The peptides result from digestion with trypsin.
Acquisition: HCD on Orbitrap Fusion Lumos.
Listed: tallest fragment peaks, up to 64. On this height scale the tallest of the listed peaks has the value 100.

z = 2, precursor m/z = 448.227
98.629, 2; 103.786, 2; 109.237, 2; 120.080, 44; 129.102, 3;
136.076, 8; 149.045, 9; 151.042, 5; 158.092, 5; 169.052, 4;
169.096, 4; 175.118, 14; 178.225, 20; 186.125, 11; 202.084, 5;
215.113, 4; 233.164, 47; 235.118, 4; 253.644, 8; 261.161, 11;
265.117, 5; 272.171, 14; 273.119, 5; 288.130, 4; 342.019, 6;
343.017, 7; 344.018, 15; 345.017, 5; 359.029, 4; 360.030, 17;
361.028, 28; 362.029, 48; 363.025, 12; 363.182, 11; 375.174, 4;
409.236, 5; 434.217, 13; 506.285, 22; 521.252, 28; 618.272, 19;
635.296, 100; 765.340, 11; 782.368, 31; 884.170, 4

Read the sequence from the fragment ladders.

The neutral mass is 894.439 Da for the 2+ precursor at m/z 448.227.

Reading from the C-terminal end, the y series starts at water plus a proton (19.018):
y1 175.118: +156.100 = R
y3 363.182: +188.064 = a mass that would fit G + M, or S + T
y4 434.217: +71.035 = A
y5 521.252: +87.035 = S
y6 635.296: +114.044 = N
y7 782.368: +147.072 = F
Gap from the last y ion to MH+: 113.08 = L/I

Partial sequence: LFNSA<188.064>R. L stands for leucine or isoleucine, which have the same mass.

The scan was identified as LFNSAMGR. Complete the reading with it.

188.064 = MG (calculated 188.062)
The peptide's calculated mass is 894.438 Da.

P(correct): 99%
Assigned peaks: 120.08 = immonium F, 158.09 = y1-NH3, 175.12 = y1, 202.08 = int. NS, 215.11 = y2-NH3, 233.16 = a2, 261.16 = b2, 273.12 = int. NSA, 363.18 = y3, 434.22 = y4, 521.25 = y5, 618.27 = y6-NH3, 635.30 = y6, 765.34 = y7-NH3, 782.37 = y7